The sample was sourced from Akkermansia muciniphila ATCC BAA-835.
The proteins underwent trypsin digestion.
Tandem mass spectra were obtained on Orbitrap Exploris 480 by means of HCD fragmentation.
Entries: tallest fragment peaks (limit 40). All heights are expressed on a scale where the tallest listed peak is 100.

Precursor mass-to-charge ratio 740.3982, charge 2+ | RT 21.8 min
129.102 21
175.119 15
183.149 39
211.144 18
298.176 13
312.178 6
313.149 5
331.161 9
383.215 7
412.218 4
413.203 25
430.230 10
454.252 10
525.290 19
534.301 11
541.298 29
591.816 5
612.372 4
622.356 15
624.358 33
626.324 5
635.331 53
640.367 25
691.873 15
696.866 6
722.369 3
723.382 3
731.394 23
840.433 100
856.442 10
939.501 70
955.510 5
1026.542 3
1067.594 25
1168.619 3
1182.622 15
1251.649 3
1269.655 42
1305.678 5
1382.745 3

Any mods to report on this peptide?
Modifications to report: none.

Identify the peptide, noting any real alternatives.
PISDKVTDVAAAHR - confident

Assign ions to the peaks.
y8 at 840.433 | y9 at 939.501 | y12(2+) at 635.331 | y12 at 1269.655 | a2 at 183.149 | y6 at 624.358 | b5 at 541.298 | b6 at 640.367 | b4 at 413.203 | y10 at 1067.594 | precursor-H2O(2+) at 731.394 | y5 at 525.290 | b2 at 211.144 | b6-H2O at 622.356 | y11 at 1182.622 | y13(2+) at 691.873 | y1 at 175.119 | b3 at 298.176 | y10(2+) at 534.301 | b8 at 856.442 | y4 at 454.252 | int SDKV at 430.230 | int SDK at 331.161 | y3 at 383.215 | y2 at 312.178 | b9 at 955.510 | y12-H2O(2+) at 626.324 | b13 at 1305.678 | y11(2+) at 591.816 | int SDK-H2O at 313.149 | a6 at 612.372 | b10 at 1026.542 | y13 at 1382.745 | b12 at 1168.619 | y12-H2O at 1251.649